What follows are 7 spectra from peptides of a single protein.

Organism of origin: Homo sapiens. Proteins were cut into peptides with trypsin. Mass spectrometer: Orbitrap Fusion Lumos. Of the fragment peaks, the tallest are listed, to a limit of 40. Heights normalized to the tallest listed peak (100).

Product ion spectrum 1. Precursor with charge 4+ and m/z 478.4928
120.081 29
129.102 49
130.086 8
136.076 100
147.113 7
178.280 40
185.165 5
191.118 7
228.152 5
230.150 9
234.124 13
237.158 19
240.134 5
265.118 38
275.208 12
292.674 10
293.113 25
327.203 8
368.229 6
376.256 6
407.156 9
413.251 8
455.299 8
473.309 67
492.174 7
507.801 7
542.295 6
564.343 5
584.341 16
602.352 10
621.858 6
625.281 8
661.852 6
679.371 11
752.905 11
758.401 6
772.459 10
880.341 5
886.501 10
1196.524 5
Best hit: YENFDDIKNGLEPTKK
Confidence in the match: 99%
Fragment ions: 147.113 y1, 275.208 y2, 376.256 y3, 473.309 y4, 237.158 y4 2+, 602.352 y5, 772.459 y7, 886.501 y8, 507.801 y9 2+, 564.343 y10 2+, 621.858 y11 2+, 679.371 y12 2+, 752.905 y13 2+, 293.113 b2, 407.156 b3, 1196.524 b10, 129.102 y1-H2O, 130.086 y1-NH3, 455.299 y4-H2O, 228.152 y4-H2O 2+, 584.341 y5-H2O, 292.674 y5-H2O 2+, 880.341 b7-NH3, 265.118 a2, 230.150 int. TK, 327.203 int. PTK, 413.251 int. IKNG, 492.174 int. NFDD, 120.081 imm(F), 136.076 imm(Y)

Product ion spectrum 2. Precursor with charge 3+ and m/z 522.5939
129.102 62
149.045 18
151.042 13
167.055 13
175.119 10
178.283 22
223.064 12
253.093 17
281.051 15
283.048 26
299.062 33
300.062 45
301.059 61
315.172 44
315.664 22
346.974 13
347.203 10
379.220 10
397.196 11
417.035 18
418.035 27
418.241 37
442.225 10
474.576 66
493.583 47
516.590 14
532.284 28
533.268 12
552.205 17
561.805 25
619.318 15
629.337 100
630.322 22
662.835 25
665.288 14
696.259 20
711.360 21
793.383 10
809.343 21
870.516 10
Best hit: SGPSDHDLKPNAATR
Confidence in the match: 99%
Fragment ions: 175.119 y1, 347.203 y3, 418.241 y4, 532.284 y5, 629.337 y6, 315.172 y6 2+, 379.220 y7 2+, 870.516 y8, 561.805 y10 2+, 619.318 y11 2+, 662.835 y12 2+, 442.225 y12 3+, 711.360 y13 2+, 474.576 y13 3+, 493.583 y14 3+, 696.259 b7, 809.343 b8, 516.590 precursor-H2O 3+, 552.205 int. PSDHD, 665.288 int. PSDHDL

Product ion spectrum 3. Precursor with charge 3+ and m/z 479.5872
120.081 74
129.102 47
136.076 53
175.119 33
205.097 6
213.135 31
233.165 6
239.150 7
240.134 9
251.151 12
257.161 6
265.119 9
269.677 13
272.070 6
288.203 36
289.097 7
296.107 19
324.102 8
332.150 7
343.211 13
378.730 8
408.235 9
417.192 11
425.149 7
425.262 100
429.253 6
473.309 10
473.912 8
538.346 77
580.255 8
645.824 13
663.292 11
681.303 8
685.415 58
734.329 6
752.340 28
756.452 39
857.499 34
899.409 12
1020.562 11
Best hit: KQC[Carbamidomethyl]YTAFLHLR
Confidence in the match: 99%
Fragment ions: 175.119 y1, 288.203 y2, 425.262 y3, 213.135 y3 2+, 538.346 y4, 269.677 y4 2+, 685.415 y5, 343.211 y5 2+, 756.452 y6, 378.730 y6 2+, 857.499 y7, 429.253 y7 2+, 1020.562 y8, 257.161 b2, 417.192 b3, 580.255 b4, 681.303 b5, 752.340 b6, 899.409 b7, 408.235 y3-NH3, 645.824 y10-H2O 2+, 239.150 b2-H2O, 240.134 b2-NH3, 120.081 b2-H2O 2+, 663.292 b5-H2O, 332.150 b5-H2O 2+, 734.329 b6-H2O, 473.912 precursor-NH3 3+, 251.151 int. LH, 265.119 int. YT, 289.097 int. QC[Carbamidomethyl], 296.107 int. C[Carbamidomethyl]Y-CO, 324.102 int. C[Carbamidomethyl]Y, 425.149 int. C[Carbamidomethyl]YT, 136.076 imm(Y)

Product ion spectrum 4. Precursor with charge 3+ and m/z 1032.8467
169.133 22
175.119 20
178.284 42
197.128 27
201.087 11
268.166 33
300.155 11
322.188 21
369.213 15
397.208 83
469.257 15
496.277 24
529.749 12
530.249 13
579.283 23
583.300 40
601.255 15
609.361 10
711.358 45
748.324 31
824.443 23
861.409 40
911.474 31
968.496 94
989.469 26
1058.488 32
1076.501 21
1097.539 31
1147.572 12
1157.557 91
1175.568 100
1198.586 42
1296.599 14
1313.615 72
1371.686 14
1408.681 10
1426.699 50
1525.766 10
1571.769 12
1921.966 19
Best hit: HGFMQFIQSVPVAEVLDTEGSIQNFFR
Confidence in the match: 99%
Fragment ions: 175.119 y1, 322.188 y2, 469.257 y3, 583.300 y4, 711.358 y5, 824.443 y6, 911.474 y7, 968.496 y8, 1097.539 y9, 1198.586 y10, 1313.615 y11, 1426.699 y12, 1525.766 y13, 1921.966 y17, 601.255 b5, 748.324 b6, 861.409 b7, 989.469 b8, 1076.501 b9, 1175.568 b10, 1371.686 b12, 1571.769 b14, 1408.681 y12-H2O, 1058.488 b9-H2O, 529.749 b9-H2O 2+, 1157.557 b10-H2O, 579.283 b10-H2O 2+, 1147.572 a10, 169.133 int. VP-CO, 197.128 int. VP, 201.087 int. AE, 268.166 int. PVA, 300.155 int. VAE, 397.208 int. PVAE, 496.277 int. PVAEV, 609.361 int. PVAEVL, 530.249 b9-H2O 2+ M+1

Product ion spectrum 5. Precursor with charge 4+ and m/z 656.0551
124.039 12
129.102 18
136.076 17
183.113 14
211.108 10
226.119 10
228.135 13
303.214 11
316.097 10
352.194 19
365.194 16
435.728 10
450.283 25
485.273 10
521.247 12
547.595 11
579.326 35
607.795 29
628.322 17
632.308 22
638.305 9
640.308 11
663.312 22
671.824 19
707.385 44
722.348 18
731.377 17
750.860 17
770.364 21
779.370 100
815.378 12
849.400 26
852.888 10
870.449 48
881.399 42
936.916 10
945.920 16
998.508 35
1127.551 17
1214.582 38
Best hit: LNKEM[Oxidation]VEGM[Oxidation]GGTQSEQYQEFRK
Confidence in the match: 99%
Fragment ions: 303.214 y2, 450.283 y3, 579.326 y4, 707.385 y5, 870.449 y6, 435.728 y6 2+, 998.508 y7, 1127.551 y8, 1214.582 y9, 607.795 y9 2+, 671.824 y10 2+, 722.348 y11 2+, 750.860 y12 2+, 779.370 y13 2+, 852.888 y14 2+, 881.399 y15 2+, 945.920 y16 2+, 228.135 b2, 485.273 b4, 632.308 b5, 731.377 b6, 129.102 y1-H2O, 663.312 y10-NH3 2+, 770.364 y13-H2O 2+, 849.400 y15-CH4SO 2+, 936.916 y16-H2O 2+, 211.108 b2-NH3, 136.076 imm(Y)

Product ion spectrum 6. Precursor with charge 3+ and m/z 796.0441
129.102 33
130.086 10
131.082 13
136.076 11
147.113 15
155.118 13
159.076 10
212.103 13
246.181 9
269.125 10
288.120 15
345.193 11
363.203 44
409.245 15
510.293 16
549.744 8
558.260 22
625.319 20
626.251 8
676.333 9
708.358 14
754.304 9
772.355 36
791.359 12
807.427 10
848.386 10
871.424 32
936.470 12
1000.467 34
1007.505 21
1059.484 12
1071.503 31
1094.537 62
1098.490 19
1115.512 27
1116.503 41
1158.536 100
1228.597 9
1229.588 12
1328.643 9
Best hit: KYAPSENGPNGISAEVM[Oxidation]DTYVK
Confidence in the match: 99%
Fragment ions: 147.113 y1, 246.181 y2, 409.245 y3, 510.293 y4, 625.319 y5, 772.355 y6, 871.424 y7, 1000.467 y8, 1071.503 y9, 1158.536 y10, 1328.643 y12, 363.203 b3, 676.333 b6, 1115.512 b11, 558.260 b11 2+, 1228.597 b12, 129.102 y1-H2O, 130.086 y1-NH3, 708.358 y6-CH4SO, 807.427 y7-CH4SO, 936.470 y8-CH4SO, 1007.505 y9-CH4SO, 1094.537 y10-CH4SO, 345.193 b3-H2O, 1098.490 b11-NH3, 549.744 b11-NH3 2+, 131.082 int. SA-CO, 159.076 int. SA, 212.103 int. PN, 269.125 int. NGP, 288.120 int. SAE, 136.076 imm(Y)

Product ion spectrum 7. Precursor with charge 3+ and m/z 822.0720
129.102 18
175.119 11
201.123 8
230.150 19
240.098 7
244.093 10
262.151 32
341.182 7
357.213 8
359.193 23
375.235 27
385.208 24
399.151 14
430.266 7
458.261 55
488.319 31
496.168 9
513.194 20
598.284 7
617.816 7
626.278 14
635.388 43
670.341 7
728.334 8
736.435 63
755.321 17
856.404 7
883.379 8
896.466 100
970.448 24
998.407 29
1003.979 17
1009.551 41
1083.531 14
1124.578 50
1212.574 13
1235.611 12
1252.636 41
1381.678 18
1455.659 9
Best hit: TKEVPDGENLEQDLC[Carbamidomethyl]TFLISR
Confidence in the match: 99%
Fragment ions: 175.119 y1, 262.151 y2, 375.235 y3, 488.319 y4, 635.388 y5, 736.435 y6, 896.466 y7, 1009.551 y8, 1124.578 y9, 1252.636 y10, 1381.678 y11, 1003.979 y17 2+, 230.150 b2, 359.193 b3, 458.261 b4, 670.341 b6, 856.404 b8, 970.448 b9, 1083.531 b10, 1212.574 b11, 1455.659 b13, 728.334 b13 2+, 1235.611 y10-NH3, 617.816 y10-H2O 2+, 341.182 b3-H2O, 598.284 b11-NH3 2+, 430.266 a4, 201.123 int. IS, 244.093 int. EN, 357.213 int. KEV, 399.151 int. PDGE, 513.194 int. PDGEN, 626.278 int. PDGENL

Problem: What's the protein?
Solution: Phosphatidylinositol 3-kinase catalytic subunit type 3 (PIK3C3, Q8NEB9).

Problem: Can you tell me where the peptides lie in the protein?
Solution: SGPSDHDLKPNAATR (279-293), YENFDDIKNGLEPTKK (405-420), TKEVPDGENLEQDLCTFLISR (462-482), HGFMQFIQSVPVAEVLDTEGSIQNFFR (679-705), KYAPSENGPNGISAEVMDTYVK (706-727), LNKEMVEGMGGTQSEQYQEFRK (779-800), KQCYTAFLHLR (800-810).

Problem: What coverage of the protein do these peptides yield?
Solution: The protein has 887 residues and they cover 133 of them (15%).